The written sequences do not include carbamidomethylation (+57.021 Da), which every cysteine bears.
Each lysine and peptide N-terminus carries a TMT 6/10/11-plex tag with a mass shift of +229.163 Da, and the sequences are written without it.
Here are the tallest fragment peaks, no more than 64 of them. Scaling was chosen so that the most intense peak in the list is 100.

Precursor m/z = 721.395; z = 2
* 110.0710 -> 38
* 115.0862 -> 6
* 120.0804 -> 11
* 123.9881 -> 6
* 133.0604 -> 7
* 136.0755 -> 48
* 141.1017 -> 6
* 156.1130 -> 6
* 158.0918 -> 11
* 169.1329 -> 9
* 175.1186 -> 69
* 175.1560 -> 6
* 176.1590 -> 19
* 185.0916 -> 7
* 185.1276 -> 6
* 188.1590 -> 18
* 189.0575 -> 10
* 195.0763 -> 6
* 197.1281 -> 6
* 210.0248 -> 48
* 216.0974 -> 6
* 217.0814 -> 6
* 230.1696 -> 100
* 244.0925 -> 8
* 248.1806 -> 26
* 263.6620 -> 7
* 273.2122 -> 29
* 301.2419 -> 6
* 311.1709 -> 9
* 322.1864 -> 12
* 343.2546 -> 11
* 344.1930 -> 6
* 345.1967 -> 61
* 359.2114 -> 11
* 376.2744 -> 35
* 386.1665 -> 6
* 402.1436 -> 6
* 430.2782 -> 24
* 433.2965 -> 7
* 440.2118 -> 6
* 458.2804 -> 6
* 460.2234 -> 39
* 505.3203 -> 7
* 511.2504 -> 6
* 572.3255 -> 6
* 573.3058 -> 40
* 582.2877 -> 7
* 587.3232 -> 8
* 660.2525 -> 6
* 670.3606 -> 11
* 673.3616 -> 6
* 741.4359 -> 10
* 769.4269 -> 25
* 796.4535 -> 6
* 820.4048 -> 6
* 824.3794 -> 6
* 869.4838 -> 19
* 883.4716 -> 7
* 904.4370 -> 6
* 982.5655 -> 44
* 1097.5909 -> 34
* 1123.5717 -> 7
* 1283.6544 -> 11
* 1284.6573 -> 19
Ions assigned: y1-17 = 158.0918 | y1 = 175.1186 | whole tag = 230.1696 | int. PVN = 311.1709 | b1 = 345.1967 | int. NEAA = 386.1665 | y4 = 430.2782 | int. PVNE = 440.2118 | b2 = 460.2234 | int. PVNEA = 511.2504 | b3 = 573.3058 | int. PVNEAA = 582.2877 | b4 = 670.3606 | y6 = 673.3616 | a5 = 741.4359 | b5 = 769.4269 | y8 = 869.4838 | b6 = 883.4716 | y9 = 982.5655 | y10 = 1097.5909
ID: N(+0.98)DLPVNEAAIR [99%]
Molecular formula: C59[13C]4H105N16[15N]O21 | Intensity explained: 50% | Bonds covered: 8 of 10 | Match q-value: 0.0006 | Residues whose order the peaks leave open: A8-I10

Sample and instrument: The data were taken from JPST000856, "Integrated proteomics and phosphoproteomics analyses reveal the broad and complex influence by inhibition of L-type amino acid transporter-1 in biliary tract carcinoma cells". Organism(s): Homo sapiens. Experimental condition: strain: KKU-213; material: biliary tract cancer cells; extract: whole proteome. Protease used: trypsin. The measurements were made on Q Exactive.